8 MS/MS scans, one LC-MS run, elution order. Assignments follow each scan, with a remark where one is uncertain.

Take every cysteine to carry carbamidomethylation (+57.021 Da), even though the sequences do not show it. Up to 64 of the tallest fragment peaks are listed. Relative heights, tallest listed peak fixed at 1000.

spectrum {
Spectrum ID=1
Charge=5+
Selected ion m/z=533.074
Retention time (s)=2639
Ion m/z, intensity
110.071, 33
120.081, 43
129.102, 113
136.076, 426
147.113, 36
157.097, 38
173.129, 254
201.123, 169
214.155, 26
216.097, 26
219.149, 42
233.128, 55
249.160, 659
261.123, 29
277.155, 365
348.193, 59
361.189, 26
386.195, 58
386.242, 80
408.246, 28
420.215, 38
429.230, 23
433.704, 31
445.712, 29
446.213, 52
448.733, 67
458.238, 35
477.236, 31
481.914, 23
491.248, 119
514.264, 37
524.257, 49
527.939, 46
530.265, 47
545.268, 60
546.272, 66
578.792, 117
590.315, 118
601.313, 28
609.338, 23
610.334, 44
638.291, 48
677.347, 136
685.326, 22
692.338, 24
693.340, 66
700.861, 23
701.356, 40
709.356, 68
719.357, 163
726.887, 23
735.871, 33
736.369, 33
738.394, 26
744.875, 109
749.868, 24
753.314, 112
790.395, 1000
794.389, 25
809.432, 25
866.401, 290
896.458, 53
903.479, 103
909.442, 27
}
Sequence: QIHMVHKPGLYNSPYSAQSHPAAK
ID confidence: 0.90
Matched peaks: 110.071 [Imm-H]; 129.102 [y1-H2O]; 136.076 [Imm-Y]; 147.113 [y1]; 201.123 [y2-NH3]; 214.155 [a2]; 361.189 [y7-NH3++]; 386.195 [y11+++]; 386.242 [y4]; 429.230 [b7-NH3++]; 448.733 [y9++]; 530.265 [y10++]; 545.268 [y15+++]; 578.792 [y11++]; 610.334 [y6]; 700.861 [b12-H2O++]; 701.356 [b12-NH3++]; 738.394 [y7]; 744.875 [b13-NH3++]; 809.432 [y8]; 896.458 [y9]
Apparently also in the isolation window: YLAEVASGEK, charge 2, m/z 533.78; its peaks: 277.155 [b2]; 348.193 [b3]; 477.236 [b4]; 491.248 [y5]; 590.315 [y6]; 719.357 [y7]; 790.395 [y8]; 903.479 [y9]

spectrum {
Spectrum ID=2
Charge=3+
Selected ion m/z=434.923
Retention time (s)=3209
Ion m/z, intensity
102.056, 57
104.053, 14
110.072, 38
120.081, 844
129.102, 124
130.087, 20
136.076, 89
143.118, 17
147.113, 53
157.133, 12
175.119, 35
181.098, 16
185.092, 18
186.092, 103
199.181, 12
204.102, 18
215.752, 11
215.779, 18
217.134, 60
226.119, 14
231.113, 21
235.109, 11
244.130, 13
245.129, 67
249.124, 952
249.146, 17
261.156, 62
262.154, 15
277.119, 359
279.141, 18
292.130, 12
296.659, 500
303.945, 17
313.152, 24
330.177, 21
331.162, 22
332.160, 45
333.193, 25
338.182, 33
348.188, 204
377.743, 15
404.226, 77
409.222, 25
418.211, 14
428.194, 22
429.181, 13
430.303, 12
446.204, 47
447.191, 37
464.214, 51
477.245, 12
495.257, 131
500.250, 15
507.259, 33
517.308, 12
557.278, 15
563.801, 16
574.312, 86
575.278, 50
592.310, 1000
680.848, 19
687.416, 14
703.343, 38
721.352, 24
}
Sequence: YQKPVLGLAASR
ID confidence: 0.90
Matched peaks: 136.076 [Imm-Y]; 175.119 [y1]; 262.154 [y2]; 292.130 [b2]; 404.226 [y4]; 500.250 [b4-NH3]; 517.308 [y5]; 687.416 [y7]
Apparently also in the isolation window: FEPFSNK, charge 2, m/z 434.71; its peaks: 147.113 [y1]; 261.156 [y2]; 277.119 [b2]; 348.188 [y3]; 495.257 [y4]; 592.310 [y5]; 721.352 [y6]

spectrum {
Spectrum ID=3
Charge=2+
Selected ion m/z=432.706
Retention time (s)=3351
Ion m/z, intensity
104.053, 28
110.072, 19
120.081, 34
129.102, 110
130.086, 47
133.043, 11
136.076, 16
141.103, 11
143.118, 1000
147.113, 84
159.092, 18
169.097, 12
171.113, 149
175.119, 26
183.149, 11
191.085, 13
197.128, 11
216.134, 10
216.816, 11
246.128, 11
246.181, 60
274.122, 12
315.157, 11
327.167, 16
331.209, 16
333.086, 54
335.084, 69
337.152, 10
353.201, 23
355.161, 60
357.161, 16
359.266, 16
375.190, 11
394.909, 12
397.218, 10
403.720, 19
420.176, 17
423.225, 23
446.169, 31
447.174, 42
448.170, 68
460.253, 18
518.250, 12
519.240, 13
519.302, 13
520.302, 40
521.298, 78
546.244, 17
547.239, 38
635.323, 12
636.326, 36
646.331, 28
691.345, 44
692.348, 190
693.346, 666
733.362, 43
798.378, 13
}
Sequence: MSWEGVR
ID confidence: 0.90
Matched peaks: 104.053 [Imm-M]; 159.092 [Imm-W]; 175.119 [y1]; 191.085 [a2]; 315.157 [y5-NH3++]; 331.209 [y3]; 460.253 [y4]; 646.331 [y5]; 733.362 [y6]

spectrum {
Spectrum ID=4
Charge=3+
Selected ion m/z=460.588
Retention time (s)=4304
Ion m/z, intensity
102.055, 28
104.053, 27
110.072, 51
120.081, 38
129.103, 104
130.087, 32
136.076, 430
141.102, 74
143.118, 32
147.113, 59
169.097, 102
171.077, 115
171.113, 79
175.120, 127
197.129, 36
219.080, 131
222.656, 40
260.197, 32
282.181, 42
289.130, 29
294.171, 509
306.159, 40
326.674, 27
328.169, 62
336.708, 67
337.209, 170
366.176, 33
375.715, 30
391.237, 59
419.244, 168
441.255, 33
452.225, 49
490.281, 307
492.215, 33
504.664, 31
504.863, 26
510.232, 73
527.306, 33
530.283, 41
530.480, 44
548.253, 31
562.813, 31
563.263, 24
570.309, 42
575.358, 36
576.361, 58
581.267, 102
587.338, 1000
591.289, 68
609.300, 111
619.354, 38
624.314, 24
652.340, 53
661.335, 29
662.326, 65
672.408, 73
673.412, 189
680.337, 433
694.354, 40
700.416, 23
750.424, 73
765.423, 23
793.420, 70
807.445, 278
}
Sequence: VEHGSVALPAIMR
ID confidence: 0.99
Matched peaks: 102.055 [Imm-E]; 104.053 [Imm-M]; 110.072 [Imm-H]; 141.102 [internal PA-CO]; 169.097 [internal PA]; 175.120 [y1]; 282.181 [internal ALP]; 289.130 [y2-NH3]; 294.171 [y5++]; 306.159 [y2]; 366.176 [b3]; 419.244 [y3]; 490.281 [y4]; 492.215 [b5-H2O]; 510.232 [b5]; 570.309 [y5-NH3]; 587.338 [y5]; 591.289 [b6-H2O]; 609.300 [b6]; 652.340 [a7]; 662.326 [b7-H2O]; 680.337 [b7]; 700.416 [y6]; 765.423 [a8]; 793.420 [b8]
Apparently also in the isolation window: IGYPVMIK, charge 2, m/z 460.77; its peaks: 147.113 [y1]; 171.113 [b2]; 260.197 [y2]; 391.237 [y3]; 661.335 [b6]; 750.424 [y6]; 807.445 [y7]

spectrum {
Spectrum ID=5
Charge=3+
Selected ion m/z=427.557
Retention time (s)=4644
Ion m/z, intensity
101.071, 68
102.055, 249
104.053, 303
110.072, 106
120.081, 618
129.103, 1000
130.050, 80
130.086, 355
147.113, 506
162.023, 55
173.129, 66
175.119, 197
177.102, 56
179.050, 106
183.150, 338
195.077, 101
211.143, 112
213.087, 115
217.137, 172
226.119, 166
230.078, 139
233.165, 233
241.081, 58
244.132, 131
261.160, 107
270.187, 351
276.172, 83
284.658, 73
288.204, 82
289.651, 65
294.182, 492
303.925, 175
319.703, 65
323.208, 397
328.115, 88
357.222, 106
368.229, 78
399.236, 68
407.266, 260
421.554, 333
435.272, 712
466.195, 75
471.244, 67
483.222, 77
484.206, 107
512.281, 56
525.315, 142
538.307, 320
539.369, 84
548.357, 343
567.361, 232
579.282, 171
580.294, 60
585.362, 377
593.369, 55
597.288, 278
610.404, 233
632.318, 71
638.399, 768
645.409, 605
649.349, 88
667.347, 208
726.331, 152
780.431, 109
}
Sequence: QEDKLEMLFK
ID confidence: 0.99
Matched peaks: 101.071 [a1]; 102.055 [Imm-E]; 104.053 [Imm-M]; 120.081 [Imm-F]; 129.103 [y1-H2O]; 130.086 [y1-NH3]; 147.113 [y1]; 241.081 [b2-NH3]; 276.172 [y2-H2O]; 294.182 [y2]; 407.266 [y3]; 421.554 [precursor-H2O+++]; 483.222 [b4-H2O]; 484.206 [b4-NH3]; 512.281 [y8++]; 538.307 [y4]; 597.288 [b5-NH3]; 667.347 [y5]; 726.331 [b6-NH3]; 780.431 [y6]
Apparently also in the isolation window: ISRPIAPIFIR, charge 3, m/z 428.27; its peaks: 175.119 [y1]; 288.204 [y2]; 357.222 [b3]; 435.272 [y3]; 548.357 [y4]; 567.361 [b5]; 638.399 [b6]; 645.409 [y5]

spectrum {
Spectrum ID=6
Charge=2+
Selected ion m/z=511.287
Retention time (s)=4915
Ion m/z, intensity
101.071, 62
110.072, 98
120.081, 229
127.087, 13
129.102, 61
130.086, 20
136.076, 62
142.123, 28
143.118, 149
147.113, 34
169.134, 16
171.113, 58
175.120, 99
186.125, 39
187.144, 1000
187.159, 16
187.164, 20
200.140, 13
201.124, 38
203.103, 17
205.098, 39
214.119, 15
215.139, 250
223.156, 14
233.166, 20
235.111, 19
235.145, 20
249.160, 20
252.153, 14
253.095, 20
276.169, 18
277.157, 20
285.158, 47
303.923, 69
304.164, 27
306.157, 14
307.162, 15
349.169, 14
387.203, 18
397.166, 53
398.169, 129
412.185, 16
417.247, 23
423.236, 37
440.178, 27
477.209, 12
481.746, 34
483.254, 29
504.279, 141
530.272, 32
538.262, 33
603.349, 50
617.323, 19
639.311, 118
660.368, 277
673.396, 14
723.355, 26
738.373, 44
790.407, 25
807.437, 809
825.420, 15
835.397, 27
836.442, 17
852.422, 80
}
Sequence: TIFGVSLER
ID confidence: 0.99
Matched peaks: 120.081 [Imm-F]; 175.120 [y1]; 187.144 [a2]; 201.124 [internal SL]; 205.098 [internal FG]; 215.139 [b2]; 304.164 [y2]; 417.247 [y3]; 504.279 [y4]; 603.349 [y5]; 660.368 [y6]; 790.407 [y7-NH3]; 807.437 [y7]

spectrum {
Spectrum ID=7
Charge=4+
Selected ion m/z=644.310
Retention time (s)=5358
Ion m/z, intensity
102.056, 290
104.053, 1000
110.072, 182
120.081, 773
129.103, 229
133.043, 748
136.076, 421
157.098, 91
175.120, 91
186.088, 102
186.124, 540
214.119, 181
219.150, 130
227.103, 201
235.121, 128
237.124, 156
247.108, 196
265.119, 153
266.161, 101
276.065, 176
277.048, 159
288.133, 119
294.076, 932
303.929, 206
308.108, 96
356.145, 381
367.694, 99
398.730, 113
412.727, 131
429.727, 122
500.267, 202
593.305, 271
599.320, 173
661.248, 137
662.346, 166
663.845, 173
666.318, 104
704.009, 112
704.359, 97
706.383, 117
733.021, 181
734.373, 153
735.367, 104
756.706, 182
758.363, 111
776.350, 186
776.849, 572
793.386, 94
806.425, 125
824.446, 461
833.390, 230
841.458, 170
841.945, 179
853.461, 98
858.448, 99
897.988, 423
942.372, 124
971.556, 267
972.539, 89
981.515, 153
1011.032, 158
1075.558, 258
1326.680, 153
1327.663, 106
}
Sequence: HKLQMSVPGILNPHEIPEEMCD
ID confidence: 0.90
Matched peaks: 102.056 [Imm-E]; 104.053 [Imm-M]; 110.072 [Imm-H]; 133.043 [Imm-C(cam)]; 266.161 [b2]; 276.065 [y2-H2O]; 294.076 [y2]; 356.145 [internal PEE]; 412.727 [b7++]; 824.446 [b7]; 897.988 [b16++]; 1011.032 [b18++]; 1075.558 [b19++]

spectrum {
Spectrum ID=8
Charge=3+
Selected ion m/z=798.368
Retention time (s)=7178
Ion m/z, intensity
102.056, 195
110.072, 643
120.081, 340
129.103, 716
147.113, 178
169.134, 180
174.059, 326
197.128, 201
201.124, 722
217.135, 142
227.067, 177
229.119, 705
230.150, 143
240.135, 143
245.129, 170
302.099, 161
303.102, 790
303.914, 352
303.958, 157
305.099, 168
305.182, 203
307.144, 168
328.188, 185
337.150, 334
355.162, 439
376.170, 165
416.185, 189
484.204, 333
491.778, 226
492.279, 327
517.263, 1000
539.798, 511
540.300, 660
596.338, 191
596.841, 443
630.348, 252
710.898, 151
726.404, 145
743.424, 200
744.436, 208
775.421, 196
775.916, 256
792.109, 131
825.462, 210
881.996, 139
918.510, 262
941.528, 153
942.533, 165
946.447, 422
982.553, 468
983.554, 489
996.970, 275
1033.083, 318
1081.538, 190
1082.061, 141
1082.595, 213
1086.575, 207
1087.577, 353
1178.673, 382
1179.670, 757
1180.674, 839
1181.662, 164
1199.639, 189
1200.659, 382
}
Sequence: EDGVTPFMIFFKDGLEMEKC
ID confidence: 0.60
Matched peaks: 102.056 [a1]; 120.081 [Imm-F]; 227.067 [b2-H2O]; 302.099 [b3]; 307.144 [y2]; 484.204 [b5-H2O]; 946.447 [y15++]; 996.970 [y16++]

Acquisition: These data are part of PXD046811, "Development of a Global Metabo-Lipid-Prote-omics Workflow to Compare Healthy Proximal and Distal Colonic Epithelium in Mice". organism=Mus musculus. Sample conditions: genotype: wild type; health: healthy. Protease used: trypsin. MS2 spectra: HCD, acquired on Q Exactive HF-X.